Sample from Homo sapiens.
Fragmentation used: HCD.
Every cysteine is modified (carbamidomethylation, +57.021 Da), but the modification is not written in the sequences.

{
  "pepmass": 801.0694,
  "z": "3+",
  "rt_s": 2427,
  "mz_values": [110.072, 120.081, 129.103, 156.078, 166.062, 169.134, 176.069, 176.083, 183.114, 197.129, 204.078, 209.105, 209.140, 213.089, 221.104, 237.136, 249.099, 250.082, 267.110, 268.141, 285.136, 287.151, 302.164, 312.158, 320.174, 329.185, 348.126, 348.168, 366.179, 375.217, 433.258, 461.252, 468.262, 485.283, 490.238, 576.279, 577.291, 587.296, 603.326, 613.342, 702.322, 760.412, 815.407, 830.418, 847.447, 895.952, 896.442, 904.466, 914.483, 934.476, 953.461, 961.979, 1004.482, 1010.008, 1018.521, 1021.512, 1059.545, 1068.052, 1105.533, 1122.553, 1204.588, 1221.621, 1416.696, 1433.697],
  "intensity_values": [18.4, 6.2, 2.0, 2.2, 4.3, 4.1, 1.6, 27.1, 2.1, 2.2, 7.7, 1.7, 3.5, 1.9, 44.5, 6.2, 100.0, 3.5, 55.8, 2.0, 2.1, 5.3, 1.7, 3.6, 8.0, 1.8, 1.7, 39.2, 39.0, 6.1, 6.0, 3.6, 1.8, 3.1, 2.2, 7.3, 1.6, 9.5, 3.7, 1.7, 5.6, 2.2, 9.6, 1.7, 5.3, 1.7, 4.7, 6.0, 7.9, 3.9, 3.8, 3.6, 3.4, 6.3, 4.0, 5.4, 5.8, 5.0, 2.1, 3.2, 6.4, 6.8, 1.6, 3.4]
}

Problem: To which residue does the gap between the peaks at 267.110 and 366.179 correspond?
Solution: It works out to 99.069, which fits valine (V) (residue mass 99.068).

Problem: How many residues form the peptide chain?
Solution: A total of 21 residues.

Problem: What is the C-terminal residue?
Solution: That is asparagine (N).

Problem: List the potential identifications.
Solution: EHVIDAFRPDVTSSSFQRPVN, 0.99

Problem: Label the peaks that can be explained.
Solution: {"immonium H": 110.07, "immonium F": 120.08, "internal-PV-CO": 169.13, "internal-PV": 197.13, "internal-HV-CO": 209.14, "internal-PD": 213.09, "internal-HV": 237.14, "b2-H2O": 249.10, "b2": 267.11, "y3-NH3": 312.16, "y3": 329.19, "b3-H2O": 348.17, "b3": 366.18, "internal-AFR": 375.22, "b4-H2O": 461.25, "y4-NH3": 468.26, "y4": 485.28, "b5-H2O": 576.28, "y5": 613.34, "y6": 760.41, "y7-NH3": 830.42, "y7": 847.45, "y16-NH3++": 895.95, "y16++": 904.47, "y8": 934.48, "y17-NH3++": 953.46, "y17++": 961.98, "y9-NH3": 1004.48, "y18-NH3++": 1010.01, "y18++": 1018.52, "y9": 1021.51, "y19-NH3++": 1059.55, "y19++": 1068.05, "y10-NH3": 1105.53, "y10": 1122.55, "y11-NH3": 1204.59, "y11": 1221.62, "y13-NH3": 1416.70, "y13": 1433.70}

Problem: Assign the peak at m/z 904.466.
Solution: The ion y16++ accounts for m/z 904.466: the last 16 residues (AFRPDVTSSSFQRPVN), charge 2+.

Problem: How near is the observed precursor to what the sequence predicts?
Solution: Calculated m/z 801.0680 implies an error of +1.7 ppm.